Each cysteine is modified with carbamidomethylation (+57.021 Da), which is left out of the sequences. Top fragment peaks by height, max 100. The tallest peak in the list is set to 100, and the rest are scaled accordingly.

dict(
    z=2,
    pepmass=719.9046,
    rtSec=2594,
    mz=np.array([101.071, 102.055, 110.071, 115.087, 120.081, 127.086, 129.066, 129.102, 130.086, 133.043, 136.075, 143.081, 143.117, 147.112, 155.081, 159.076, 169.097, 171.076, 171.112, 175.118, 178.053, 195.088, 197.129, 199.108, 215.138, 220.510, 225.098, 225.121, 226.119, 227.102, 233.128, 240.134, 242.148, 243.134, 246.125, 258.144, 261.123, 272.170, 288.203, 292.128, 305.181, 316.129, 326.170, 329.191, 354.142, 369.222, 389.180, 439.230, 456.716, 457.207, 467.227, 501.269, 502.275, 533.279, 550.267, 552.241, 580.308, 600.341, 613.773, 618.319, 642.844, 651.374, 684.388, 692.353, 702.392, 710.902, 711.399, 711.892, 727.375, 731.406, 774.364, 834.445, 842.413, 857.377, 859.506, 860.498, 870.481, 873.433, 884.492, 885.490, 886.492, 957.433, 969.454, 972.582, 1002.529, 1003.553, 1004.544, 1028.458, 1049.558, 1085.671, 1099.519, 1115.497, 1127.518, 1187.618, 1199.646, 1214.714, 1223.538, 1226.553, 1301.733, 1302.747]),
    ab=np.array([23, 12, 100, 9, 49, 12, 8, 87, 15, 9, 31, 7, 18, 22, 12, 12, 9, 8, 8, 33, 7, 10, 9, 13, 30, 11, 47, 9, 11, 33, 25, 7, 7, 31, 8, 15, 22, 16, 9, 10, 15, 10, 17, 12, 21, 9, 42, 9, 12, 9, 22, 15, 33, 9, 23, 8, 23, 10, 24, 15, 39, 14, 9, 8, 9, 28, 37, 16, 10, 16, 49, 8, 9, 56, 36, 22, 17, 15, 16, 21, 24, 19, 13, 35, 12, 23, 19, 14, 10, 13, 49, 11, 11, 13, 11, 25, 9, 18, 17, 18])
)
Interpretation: HSEIIKLENSIR
Posterior probability: 99%
PTMs: none
Elemental formula: C62H107N19O20
Monoisotopic mass: 1437.7940 Da
Mass error: +0.5 ppm
Bonds covered: 9 of 11
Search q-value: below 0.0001
From protein: Syntaxin-1A (STX1A, Q16623)
Precursor neutral mass: 1437.795 Da
Order not fixed by the main ion series: E8-S10
Assigned peaks: 102.055 [imm. E], 110.071 [imm. H], 175.118 [y1], 225.098 [b2], 288.203 [y2], 354.142 [b3], 439.230 [a4], 467.227 [b4], 580.308 [b5], 618.319 [y5], 651.374 [y11++], 710.902 [prec-H2O++], 711.399 [prec-NH3++], 731.406 [y6], 859.506 [y7], 972.582 [y8], 1085.671 [y9], 1214.714 [y10], 1301.733 [y11], 1302.747 [y11 13C]

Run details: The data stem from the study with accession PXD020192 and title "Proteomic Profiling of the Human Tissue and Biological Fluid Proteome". The sample material stems from Homo sapiens. The peptides result from digestion with trypsin. Fragmentation was carried out by HCD, with Q Exactive HF as the instrument.